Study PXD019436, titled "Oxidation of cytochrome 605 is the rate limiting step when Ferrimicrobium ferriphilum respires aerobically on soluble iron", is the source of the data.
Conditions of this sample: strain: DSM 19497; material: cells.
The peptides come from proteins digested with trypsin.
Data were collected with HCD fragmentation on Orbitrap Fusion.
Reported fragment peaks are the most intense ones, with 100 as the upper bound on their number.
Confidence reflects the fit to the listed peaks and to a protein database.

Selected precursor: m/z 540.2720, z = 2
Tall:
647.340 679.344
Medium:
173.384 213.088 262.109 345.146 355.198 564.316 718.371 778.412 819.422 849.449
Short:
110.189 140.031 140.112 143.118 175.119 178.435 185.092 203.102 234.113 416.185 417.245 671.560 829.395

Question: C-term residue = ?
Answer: Arginine [R].

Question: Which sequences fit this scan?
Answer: {"ETAVDFLQ[+0.9840]R": "probable, 95%"}

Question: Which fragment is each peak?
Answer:
y5	679.344
y7	849.449
y4	564.316
y6	778.412
b2-H2O	213.088
y1	175.119
y3	417.245
a2	203.102

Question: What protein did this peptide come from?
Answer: DUF885 domain-containing protein (FEAC_05090, A0A0D8FX93), residues 471 to 479.